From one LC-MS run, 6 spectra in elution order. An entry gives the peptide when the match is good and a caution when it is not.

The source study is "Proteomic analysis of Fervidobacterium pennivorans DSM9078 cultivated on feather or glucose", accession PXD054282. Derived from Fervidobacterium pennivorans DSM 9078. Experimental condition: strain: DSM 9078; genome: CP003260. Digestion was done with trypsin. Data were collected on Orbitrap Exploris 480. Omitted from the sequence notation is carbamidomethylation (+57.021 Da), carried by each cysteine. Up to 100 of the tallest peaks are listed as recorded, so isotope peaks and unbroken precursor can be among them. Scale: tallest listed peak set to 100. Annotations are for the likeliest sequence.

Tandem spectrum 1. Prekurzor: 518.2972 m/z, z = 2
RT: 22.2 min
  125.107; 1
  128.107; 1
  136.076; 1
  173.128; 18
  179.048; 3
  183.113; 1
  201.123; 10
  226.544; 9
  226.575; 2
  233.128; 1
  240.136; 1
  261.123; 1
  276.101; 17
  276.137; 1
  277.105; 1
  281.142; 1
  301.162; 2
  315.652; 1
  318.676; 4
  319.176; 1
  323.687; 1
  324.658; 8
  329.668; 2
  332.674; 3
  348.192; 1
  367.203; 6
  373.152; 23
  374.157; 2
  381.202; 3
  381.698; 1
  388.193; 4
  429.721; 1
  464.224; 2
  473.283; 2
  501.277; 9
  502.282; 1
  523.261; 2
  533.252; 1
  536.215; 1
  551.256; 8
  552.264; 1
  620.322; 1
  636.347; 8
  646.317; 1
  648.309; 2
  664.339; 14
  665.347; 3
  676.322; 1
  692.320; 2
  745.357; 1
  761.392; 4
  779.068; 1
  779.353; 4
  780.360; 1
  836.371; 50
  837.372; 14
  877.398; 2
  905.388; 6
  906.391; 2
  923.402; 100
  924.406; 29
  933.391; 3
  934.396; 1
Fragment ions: none made
First choice: unknown
Precursor neutral mass: 1034.580 Da

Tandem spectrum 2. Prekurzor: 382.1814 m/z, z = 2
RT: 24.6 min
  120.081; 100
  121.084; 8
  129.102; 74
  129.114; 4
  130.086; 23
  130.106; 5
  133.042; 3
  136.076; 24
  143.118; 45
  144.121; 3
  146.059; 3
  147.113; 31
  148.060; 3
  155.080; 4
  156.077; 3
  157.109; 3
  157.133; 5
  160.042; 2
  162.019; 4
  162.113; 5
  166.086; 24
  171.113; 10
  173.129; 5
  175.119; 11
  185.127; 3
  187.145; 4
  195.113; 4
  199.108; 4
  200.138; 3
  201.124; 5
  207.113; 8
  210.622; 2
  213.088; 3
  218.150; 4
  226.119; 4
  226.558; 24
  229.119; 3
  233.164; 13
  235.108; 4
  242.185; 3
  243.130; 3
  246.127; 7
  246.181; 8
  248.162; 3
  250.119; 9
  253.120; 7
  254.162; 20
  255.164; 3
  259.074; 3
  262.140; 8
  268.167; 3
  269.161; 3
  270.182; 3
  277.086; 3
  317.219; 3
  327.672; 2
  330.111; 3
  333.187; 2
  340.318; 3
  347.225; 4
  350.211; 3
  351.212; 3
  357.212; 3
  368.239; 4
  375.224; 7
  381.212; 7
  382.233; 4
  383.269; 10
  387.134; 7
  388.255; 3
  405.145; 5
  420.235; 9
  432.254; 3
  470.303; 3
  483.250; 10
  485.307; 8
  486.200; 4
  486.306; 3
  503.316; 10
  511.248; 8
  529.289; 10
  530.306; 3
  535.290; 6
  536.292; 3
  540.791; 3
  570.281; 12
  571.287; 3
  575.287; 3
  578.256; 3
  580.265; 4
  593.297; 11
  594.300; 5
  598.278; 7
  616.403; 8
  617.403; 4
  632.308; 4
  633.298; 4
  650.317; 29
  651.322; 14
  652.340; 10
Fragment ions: none made
First choice: unknown
Precursor neutral mass: 762.348 Da

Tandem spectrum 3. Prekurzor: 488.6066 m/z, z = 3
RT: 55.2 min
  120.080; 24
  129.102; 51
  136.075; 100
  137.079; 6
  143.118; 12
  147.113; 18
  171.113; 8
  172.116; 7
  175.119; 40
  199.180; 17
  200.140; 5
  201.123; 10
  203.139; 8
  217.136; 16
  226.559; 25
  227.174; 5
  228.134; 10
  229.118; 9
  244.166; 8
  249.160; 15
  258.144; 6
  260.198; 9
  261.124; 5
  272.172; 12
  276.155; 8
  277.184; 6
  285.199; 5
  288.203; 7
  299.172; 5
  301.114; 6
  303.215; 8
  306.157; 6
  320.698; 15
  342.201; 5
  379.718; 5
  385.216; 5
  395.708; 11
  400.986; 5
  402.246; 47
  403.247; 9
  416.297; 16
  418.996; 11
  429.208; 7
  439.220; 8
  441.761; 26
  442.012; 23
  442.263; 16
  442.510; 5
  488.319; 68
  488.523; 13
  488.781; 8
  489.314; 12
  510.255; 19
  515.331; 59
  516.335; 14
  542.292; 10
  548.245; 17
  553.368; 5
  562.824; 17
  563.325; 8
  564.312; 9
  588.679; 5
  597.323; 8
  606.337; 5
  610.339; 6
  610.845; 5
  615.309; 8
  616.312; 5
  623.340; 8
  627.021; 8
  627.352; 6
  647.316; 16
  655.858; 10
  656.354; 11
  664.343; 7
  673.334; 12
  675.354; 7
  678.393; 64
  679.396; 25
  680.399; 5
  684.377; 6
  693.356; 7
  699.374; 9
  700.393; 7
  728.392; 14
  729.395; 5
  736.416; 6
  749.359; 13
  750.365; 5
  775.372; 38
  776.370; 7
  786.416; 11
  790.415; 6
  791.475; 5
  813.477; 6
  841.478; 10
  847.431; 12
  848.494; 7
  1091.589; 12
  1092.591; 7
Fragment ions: 147.113 y1; 276.155 y2; 439.220 y3; 510.255 y4; 623.340 y5; 229.118 b2; 385.216 b3; 615.309 b5; 728.392 b6; 841.478 b7; 129.102 y1-H2O; 258.144 y2-H2O; 201.123 a2; 700.393 a6; 813.477 a7; 136.075 imm. Y; 137.079 imm. Y M+1; 616.312 b5 M+1; 729.395 b6 M+1
First choice: EVRETLLIAYEK 98%
PTMs: none
Source protein: Alpha-mannosidase (Ferpe_1013, H9UC79)
Location: 220-231
Precursor neutral mass: 1462.798 Da

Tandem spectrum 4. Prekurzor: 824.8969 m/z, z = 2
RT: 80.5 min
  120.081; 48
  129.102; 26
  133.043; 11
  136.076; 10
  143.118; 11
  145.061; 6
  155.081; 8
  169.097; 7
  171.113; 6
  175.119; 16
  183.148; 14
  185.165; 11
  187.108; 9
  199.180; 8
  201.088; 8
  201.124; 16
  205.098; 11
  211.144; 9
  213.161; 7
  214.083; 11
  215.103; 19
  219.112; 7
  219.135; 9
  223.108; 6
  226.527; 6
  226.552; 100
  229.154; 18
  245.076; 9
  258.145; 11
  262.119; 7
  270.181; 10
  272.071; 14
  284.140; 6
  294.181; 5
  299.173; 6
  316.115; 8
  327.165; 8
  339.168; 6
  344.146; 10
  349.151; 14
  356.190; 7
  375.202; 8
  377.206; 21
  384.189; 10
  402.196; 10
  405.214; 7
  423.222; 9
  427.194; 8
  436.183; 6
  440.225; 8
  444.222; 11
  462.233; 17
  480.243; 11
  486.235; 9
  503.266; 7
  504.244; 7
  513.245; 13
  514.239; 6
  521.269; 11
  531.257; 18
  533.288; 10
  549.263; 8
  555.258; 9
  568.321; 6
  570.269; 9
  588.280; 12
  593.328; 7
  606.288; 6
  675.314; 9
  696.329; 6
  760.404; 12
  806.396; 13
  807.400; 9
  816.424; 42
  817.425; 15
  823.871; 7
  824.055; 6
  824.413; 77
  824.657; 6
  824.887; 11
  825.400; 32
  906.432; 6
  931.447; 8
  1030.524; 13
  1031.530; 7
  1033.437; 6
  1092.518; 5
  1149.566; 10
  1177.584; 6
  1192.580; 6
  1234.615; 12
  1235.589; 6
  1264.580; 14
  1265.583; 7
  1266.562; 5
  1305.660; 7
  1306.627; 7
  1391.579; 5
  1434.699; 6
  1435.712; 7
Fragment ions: none made
First choice: unidentified
Precursor neutral mass: 1647.779 Da

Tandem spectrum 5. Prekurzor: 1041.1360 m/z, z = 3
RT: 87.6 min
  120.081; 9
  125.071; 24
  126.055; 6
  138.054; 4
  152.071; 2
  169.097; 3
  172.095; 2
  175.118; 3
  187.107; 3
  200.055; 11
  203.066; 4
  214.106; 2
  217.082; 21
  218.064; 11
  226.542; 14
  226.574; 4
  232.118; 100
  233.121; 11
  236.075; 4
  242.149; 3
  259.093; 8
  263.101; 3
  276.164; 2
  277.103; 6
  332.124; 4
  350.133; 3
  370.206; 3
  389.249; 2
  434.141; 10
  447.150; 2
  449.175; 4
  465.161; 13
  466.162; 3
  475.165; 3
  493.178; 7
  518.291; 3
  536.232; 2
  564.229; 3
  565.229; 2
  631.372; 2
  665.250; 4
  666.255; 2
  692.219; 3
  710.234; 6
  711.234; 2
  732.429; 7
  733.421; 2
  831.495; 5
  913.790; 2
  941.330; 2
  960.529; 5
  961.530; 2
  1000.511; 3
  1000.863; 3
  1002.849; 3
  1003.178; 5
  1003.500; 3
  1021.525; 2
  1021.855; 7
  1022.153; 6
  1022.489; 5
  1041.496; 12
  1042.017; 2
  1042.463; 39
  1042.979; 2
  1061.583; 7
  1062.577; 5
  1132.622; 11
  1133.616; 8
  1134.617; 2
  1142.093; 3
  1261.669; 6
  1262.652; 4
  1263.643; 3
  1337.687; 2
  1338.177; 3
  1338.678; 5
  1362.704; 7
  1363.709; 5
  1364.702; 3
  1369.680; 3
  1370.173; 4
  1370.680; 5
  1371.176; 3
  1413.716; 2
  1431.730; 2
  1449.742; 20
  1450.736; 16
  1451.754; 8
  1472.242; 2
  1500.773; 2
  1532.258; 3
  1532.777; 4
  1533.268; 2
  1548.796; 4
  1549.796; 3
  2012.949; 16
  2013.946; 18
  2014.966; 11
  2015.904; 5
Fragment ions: none made
First choice: none found
Precursor neutral mass: 3120.386 Da

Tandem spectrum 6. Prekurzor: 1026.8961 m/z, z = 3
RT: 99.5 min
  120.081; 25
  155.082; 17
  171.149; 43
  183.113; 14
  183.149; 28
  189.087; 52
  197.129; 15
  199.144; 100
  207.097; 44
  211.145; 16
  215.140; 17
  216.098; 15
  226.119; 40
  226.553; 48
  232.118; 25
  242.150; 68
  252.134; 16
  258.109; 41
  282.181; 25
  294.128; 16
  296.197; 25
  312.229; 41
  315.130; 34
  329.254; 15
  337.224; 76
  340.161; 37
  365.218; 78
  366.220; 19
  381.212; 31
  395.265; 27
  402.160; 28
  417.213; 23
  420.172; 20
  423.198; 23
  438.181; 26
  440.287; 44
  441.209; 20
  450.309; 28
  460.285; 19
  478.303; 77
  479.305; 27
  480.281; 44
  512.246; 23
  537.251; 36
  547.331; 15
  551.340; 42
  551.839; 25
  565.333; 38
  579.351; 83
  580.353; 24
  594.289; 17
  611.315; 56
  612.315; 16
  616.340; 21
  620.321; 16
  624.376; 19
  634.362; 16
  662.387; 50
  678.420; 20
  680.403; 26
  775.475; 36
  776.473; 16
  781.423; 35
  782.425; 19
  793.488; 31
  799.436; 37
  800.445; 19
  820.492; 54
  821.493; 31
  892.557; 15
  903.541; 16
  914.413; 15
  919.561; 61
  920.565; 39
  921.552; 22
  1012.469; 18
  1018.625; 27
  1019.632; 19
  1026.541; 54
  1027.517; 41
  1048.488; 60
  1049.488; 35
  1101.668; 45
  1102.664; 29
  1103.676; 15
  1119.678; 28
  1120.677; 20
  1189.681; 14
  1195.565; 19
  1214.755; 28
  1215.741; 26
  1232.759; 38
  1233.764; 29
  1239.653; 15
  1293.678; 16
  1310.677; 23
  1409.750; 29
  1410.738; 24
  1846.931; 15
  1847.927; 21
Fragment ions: none made
First choice: no peptide assigned
Precursor neutral mass: 3077.666 Da